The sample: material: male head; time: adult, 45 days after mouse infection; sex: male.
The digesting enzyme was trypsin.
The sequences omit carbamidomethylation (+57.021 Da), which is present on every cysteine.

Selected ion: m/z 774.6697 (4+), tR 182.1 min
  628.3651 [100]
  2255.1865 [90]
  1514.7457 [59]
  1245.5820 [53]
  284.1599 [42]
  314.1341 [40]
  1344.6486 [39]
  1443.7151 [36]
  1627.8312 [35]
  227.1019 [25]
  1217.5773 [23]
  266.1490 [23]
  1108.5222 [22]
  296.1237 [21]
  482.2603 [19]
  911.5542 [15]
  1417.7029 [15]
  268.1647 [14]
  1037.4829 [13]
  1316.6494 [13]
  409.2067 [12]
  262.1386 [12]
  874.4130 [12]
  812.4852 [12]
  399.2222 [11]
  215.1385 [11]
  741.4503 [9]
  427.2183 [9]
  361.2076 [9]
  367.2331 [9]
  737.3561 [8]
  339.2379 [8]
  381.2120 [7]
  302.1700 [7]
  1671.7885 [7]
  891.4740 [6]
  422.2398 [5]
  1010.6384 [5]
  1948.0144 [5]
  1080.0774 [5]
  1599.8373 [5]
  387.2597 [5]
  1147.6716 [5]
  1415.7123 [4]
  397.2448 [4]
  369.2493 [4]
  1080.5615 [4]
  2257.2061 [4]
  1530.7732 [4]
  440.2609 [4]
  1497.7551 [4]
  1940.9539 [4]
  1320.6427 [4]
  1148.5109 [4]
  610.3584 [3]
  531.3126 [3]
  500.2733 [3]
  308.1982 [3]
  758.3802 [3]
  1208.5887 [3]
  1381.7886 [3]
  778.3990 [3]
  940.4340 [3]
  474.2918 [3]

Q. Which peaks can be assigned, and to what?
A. 215.1385 is b2; 262.1386 is y2; 268.1647 is int IPG; 284.1599 is b3-H2O; 296.1237 is int PES-H2O; 302.1700 is b3; 308.1982 is int LPP; 314.1341 is int PES; 361.2076 is y3; 367.2331 is int PGLV; 397.2448 is b4-H2O; 399.2222 is int TSLP; 422.2398 is int PPIN; 427.2183 is int SLPE; 474.2918 is y4; 482.2603 is int PGLVD; 531.3126 is y5; 610.3584 is y6-H2O; 628.3651 is y6; 737.3561 is int PPINWE; 741.4503 is y7; 812.4852 is y8; 911.5542 is y9; 1147.6716 is y11; 1381.7886 is y13; 1948.0144 is y17; 2255.1865 is y20

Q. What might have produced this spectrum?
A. ITSLPESLPPINWEHYAHVVAIPGLVDK 0.99

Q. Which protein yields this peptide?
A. ATP synthase subunit d, mitochondrial (G4LYX7), residues 42 to 69.